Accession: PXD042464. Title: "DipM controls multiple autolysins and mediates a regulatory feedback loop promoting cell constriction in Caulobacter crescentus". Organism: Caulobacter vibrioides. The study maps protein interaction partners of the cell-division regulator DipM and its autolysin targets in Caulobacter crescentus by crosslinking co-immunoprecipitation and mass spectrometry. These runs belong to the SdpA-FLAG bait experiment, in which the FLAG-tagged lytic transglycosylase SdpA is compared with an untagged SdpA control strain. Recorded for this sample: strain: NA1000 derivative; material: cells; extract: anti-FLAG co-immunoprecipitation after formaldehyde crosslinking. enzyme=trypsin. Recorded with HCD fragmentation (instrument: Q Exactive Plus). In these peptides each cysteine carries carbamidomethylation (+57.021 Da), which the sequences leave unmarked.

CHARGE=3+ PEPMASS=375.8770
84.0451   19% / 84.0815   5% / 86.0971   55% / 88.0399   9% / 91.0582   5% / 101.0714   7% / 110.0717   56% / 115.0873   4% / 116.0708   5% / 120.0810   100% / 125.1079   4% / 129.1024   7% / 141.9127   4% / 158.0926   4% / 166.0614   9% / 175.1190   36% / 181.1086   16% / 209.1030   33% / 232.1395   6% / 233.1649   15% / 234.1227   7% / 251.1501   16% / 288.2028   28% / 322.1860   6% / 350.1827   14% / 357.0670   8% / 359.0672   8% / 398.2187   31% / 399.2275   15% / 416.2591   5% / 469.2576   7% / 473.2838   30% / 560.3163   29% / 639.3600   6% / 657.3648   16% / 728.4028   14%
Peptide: FIHAPSGQIR, probability 0.99
Modifications: none; Calculated monoisotopic mass: 1124.6091 Da; Precursor error: +0.1 ppm; Intensity explained: 83%; Bond coverage: 7 of 9; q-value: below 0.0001; Protein match: N-acyl-D-glucosamine 2-epimerase (CCNA_03732, A0A0H3CCZ1); Protein positions: 212-221; Organism: Caulobacter vibrioides; Neutral mass: 1124.609 Da
Marked peaks:
m/z 84.0451: immonium Q-NH3
m/z 86.0971: immonium L/I
m/z 101.0714: immonium Q
m/z 110.0717: immonium H
m/z 120.0810: immonium F
m/z 158.0926: y1-NH3+
m/z 175.1190: y1+
m/z 181.1086: internal HA-CO
m/z 209.1030: internal HA
m/z 233.1649: a2+
m/z 251.1501: internal IH
m/z 288.2028: y2+
m/z 322.1860: internal IHA
m/z 398.2187: b3+
m/z 416.2591: y3+
m/z 469.2576: b4+
m/z 473.2838: y4+
m/z 560.3163: y5+
m/z 639.3600: y6-H2O+
m/z 657.3648: y6+
m/z 728.4028: y7+